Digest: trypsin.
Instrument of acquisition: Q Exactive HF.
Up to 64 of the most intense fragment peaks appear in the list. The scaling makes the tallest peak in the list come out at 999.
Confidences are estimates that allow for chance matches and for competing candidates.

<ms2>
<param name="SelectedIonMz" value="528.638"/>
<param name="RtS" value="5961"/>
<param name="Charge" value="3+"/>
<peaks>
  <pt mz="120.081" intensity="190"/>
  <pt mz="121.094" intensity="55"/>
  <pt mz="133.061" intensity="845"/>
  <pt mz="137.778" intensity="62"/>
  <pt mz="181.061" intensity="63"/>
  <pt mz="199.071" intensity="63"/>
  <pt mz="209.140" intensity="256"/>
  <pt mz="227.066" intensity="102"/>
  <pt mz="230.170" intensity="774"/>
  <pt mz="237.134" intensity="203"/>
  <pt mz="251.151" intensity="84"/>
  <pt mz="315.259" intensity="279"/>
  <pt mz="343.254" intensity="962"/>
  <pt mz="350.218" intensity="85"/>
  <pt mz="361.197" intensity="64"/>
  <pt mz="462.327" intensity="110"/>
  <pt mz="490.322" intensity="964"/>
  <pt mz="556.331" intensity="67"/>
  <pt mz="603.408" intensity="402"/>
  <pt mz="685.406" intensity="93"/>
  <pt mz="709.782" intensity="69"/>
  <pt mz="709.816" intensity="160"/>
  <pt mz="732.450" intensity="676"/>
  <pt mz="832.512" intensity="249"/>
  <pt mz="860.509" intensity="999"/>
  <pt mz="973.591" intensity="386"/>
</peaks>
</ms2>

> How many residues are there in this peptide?
11 residues long.

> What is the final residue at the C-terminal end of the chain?
Asparagine, i.e. N.

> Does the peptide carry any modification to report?
Yes, this peptide carries a TMT 6/10/11-plex tag on the N-terminus.

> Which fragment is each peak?
133.061 [y1], 343.254 [b1], 490.322 [b2], 603.408 [b3], 732.450 [b4], 860.509 [b5], 973.591 [b6], 315.259 [a1], 462.327 [a2], 832.512 [a5], 209.140 [int(HV-CO)], 237.134 [int(HV)], 251.151 [int(IH)], 350.218 [int(IHV)], 120.081 [imm. F], 230.170 [intact tag]

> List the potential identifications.
(tmt)-LFLEQIHVLEN
ID confidence: 99%

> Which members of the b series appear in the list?
b1, b2, b3, b4, b5 and b6.

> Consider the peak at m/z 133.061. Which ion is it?
m/z 133.061 is identified as y1, representing the last residue (N), charge 1+.